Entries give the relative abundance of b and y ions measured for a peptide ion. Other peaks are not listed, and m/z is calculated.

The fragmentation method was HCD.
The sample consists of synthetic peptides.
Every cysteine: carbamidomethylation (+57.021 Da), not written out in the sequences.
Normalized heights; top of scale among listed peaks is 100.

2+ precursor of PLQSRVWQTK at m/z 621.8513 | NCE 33
147.113 100 y(1)
211.144 33 b(2)
248.160 52 y(2)
339.203 14 b(3)
498.275 19 b(8)²⁺
516.783 24 y(8)²⁺
548.799 19 b(9)²⁺
562.298 19 y(4)
573.325 29 y(9)²⁺
867.484 38 b(7)
995.542 48 b(8)
1032.558 52 y(8)

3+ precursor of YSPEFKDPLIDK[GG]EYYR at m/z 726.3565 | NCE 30
175.119 29 y(1)
251.103 49 b(2)
338.182 17 y(2)
436.717 12 y(5)²⁺
494.230 21 y(6)²⁺
501.246 33 y(3)
550.772 21 y(7)²⁺
630.288 48 y(4)
655.841 48 y(9)²⁺
777.402 19 y(11)²⁺
850.936 45 y(12)²⁺
867.388 22 b(7)
872.426 35 y(5)
915.457 28 y(13)²⁺
963.983 95 y(14)²⁺
987.453 100 y(6)
1007.499 16 y(15)²⁺
1077.525 13 b(9)
1100.537 45 y(7)
1310.674 47 y(9)
1425.701 19 y(10)

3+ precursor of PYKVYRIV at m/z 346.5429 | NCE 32
118.086 4 y(1)
195.113 1 b(3)²⁺
231.170 2 y(2)
261.123 10 b(2)
387.271 18 y(3)
389.253 10 y(6)²⁺
404.229 6 b(6)²⁺
470.784 3 y(7)²⁺
488.287 2 b(4)
550.335 84 y(4)
649.403 100 y(5)
777.498 17 y(6)

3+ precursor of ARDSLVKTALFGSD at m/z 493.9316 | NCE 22
134.045 86 y(1)
221.077 67 y(2)
278.098 31 y(3)
425.167 16 y(4)
430.204 2 b(4)
436.253 2 b(8)²⁺
471.772 14 b(9)²⁺
528.314 59 b(10)²⁺
538.251 2 y(5)
543.289 22 b(5)
601.848 61 b(11)²⁺
630.359 94 b(12)²⁺
642.357 100 b(6)
673.875 65 b(13)²⁺
710.336 2 y(7)
770.452 8 b(7)
838.430 4 y(8)

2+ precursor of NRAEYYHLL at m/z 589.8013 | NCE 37
245.186 3 y(2)
271.151 2 b(2)
382.245 3 y(3)
467.712 8 b(7)²⁺
471.231 15 b(4)
634.294 37 b(5)
797.358 100 b(6)
934.417 11 b(7)

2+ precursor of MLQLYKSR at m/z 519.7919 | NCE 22
175.119 6 y(1)
245.132 42 b(2)
262.151 15 y(2)
373.190 56 b(3)
389.220 22 b(6)²⁺
390.246 21 y(3)
397.730 100 y(6)²⁺
454.272 43 y(7)²⁺
486.274 17 b(4)
553.309 61 y(4)
649.338 8 b(5)
666.393 69 y(5)
777.433 8 b(6)
794.452 77 y(6)
864.465 7 b(7)
907.536 13 y(7)

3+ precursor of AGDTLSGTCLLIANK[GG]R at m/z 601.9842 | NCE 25
129.066 5 b(2)
175.119 3 y(1)
244.093 10 b(3)
301.672 3 y(4)²⁺
345.140 11 b(4)
358.214 8 y(5)²⁺
414.756 4 y(6)²⁺
417.257 3 y(2)
458.225 11 b(5)
531.300 17 y(3)
545.257 7 b(6)
551.313 4 y(8)²⁺
601.837 22 y(9)²⁺
602.337 100 y(4)
630.348 14 y(10)²⁺
673.864 52 y(11)²⁺
715.421 48 y(5)
730.406 25 y(12)²⁺
780.930 14 y(13)²⁺
828.505 18 y(6)
838.443 7 y(14)²⁺
863.356 6 b(9)
866.954 6 y(15)²⁺
941.589 5 y(7)
976.440 11 b(10)
1089.525 8 b(11)
1101.620 3 y(8)
1346.721 1 y(11)

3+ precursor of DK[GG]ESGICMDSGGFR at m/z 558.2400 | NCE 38
175.119 29 y(1)
262.135 3 y(5)²⁺
322.187 3 y(2)
358.172 12 b(2)
379.209 8 y(3)
436.230 37 y(4)
487.215 9 b(3)
523.262 100 y(5)
631.268 28 b(5)
638.289 99 y(6)
744.352 25 b(6)
769.330 59 y(7)
904.383 5 b(7)
929.360 33 y(8)

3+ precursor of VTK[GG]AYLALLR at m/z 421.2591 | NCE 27
175.119 15 y(1)
201.123 8 b(2)
201.147 4 y(3)²⁺
288.203 26 y(2)
401.287 55 y(3)
472.324 100 y(4)
514.298 4 b(4)
531.327 4 y(8)²⁺
581.851 5 y(9)²⁺
585.408 32 y(5)
677.362 21 b(5)
748.472 8 y(6)
790.446 9 b(6)
819.509 11 y(7)

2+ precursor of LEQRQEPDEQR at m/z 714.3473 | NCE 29
175.119 8 y(1)
243.134 2 b(2)
303.178 39 y(2)
432.220 50 y(3)
527.294 5 b(4)
593.284 100 y(9)²⁺
644.300 30 y(5)
655.352 2 b(5)
773.342 5 y(6)
784.395 27 b(6)
901.401 6 y(7)
996.474 46 b(8)
1125.517 31 b(9)
1253.576 10 b(10)

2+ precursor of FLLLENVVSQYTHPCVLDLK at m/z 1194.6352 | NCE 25
147.113 3 y(1)
260.197 45 y(2)
261.160 16 b(2)
374.244 23 b(3)
375.224 13 y(3)
487.328 5 b(4)
488.308 17 y(4)
616.370 8 b(5)
730.413 7 b(6)
829.482 35 b(7)
844.460 100 y(7)
886.954 14 y(15)²⁺
928.550 21 b(8)
951.475 14 y(16)²⁺
981.519 26 y(8)
1008.017 28 y(17)²⁺
1064.559 42 y(18)²⁺
1065.040 39 b(18)²⁺
1082.566 29 y(9)
1245.630 31 y(10)
1306.704 6 b(11)
1373.688 14 y(11)
1407.752 5 b(12)
1460.720 79 y(12)
1544.811 38 b(13)
1559.789 56 y(13)
1658.857 10 y(14)
1772.900 21 y(15)
1900.963 7 b(16)
1901.943 11 y(16)

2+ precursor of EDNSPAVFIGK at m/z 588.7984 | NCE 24
147.113 3 y(1)
204.134 32 y(2)
245.077 11 b(2)
317.218 12 y(3)
359.120 5 b(3)
366.226 16 y(7)²⁺
409.742 3 y(8)²⁺
446.152 11 b(4)
464.287 48 y(4)
466.764 1 y(9)²⁺
563.355 11 y(5)
634.392 8 y(6)
713.310 3 b(7)
731.445 100 y(7)
818.477 16 y(8)
860.378 1 b(8)
932.520 15 y(9)
973.463 3 b(9)
1047.547 2 y(10)

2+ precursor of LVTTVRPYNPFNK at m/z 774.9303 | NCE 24
147.113 19 y(1)
213.160 20 b(2)
261.156 33 y(2)
314.207 4 b(3)
415.255 4 b(4)
505.277 53 y(4)
522.795 12 b(9)²⁺
571.322 12 b(10)²⁺
618.330 8 y(10)²⁺
619.320 8 y(5)
644.856 7 b(11)²⁺
668.854 48 y(11)²⁺
670.425 24 b(6)
701.878 6 b(12)²⁺
718.388 11 y(12)²⁺
879.436 17 y(7)
930.541 11 b(8)
1035.537 9 y(8)
1044.584 100 b(9)
1134.605 4 y(9)
1141.636 3 b(10)
1235.653 4 y(10)
1288.705 50 b(11)
1336.701 23 y(11)
1402.748 25 b(12)